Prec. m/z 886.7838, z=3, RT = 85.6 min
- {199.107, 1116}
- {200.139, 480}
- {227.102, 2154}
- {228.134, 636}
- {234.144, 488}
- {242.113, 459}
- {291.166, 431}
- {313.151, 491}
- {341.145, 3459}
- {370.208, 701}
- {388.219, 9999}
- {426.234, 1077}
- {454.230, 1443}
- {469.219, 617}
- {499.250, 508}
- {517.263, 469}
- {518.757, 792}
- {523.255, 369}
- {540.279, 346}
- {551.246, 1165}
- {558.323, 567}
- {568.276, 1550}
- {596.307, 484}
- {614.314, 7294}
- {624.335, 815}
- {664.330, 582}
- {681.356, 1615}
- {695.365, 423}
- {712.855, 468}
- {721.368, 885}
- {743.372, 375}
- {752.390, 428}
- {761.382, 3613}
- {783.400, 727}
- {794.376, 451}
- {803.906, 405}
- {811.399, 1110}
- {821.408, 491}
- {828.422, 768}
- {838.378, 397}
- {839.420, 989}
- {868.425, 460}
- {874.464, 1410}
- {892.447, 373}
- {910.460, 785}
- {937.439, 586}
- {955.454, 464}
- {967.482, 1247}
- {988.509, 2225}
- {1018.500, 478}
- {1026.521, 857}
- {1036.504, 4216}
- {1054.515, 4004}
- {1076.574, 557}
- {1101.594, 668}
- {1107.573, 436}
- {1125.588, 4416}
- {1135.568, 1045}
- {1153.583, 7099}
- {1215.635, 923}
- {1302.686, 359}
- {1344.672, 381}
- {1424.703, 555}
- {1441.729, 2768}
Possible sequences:
1) VVGSM[+15.9949]PTAGSAGSVPENLNLFPEPGSK, probability 90%
Modifications: oxidation on M5 | Formula: C115H184N30O40S | Precursor mass error: +10.9 ppm | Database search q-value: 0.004 | Species: Homo sapiens | Neutral mass: 2657.330 Da
Identified fragments:
m/z 234.144: y(2)
m/z 291.166: y(3)
m/z 388.219: y(4)
m/z 517.263: y(5)
m/z 614.314: y(6)
m/z 761.382: y(7)
m/z 874.464: y(8)
m/z 988.509: y(9)
m/z 1101.594: y(10)
m/z 1215.635: y(11)
m/z 1344.672: y(12)
m/z 1441.729: y(13)
m/z 721.368: y(13)^2+
m/z 370.208: y(4)-H2O
m/z 499.250: y(5)-H2O
m/z 596.307: y(6)-H2O
m/z 743.372: y(7)-H2O
m/z 664.330: y(12)-NH3^2+
m/z 1424.703: y(13)-NH3
m/z 712.855: y(13)-NH3^2+
m/z 426.234: b(5)-CH4SO
m/z 624.335: b(7)-CH4SO
m/z 752.390: b(9)-CH4SO
m/z 839.420: b(10)-CH4SO
m/z 910.460: b(11)-CH4SO
m/z 967.482: b(12)-CH4SO
m/z 1054.515: b(13)-CH4SO
m/z 1153.583: b(14)-CH4SO
m/z 199.107: int(PT)
m/z 200.139: int(NL-CO)
m/z 227.102: int(PE)
m/z 228.134: int(NL)
m/z 242.113: int(PGS)
m/z 341.145: int(PEN)
m/z 454.230: int(PENL)
m/z 568.276: int(PENLN)
m/z 681.356: int(PENLNL)

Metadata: Sample: Homo sapiens. Conditions of this sample: strain: OSU-CLL; material: cells; treatment: alkyne-tagged analog 19; time: 2 h; extract: click-chemistry biotin azide streptavidin pull-down, tryptic digest. Digestion: trypsin. Run on Orbitrap Fusion Lumos, fragmented with HCD.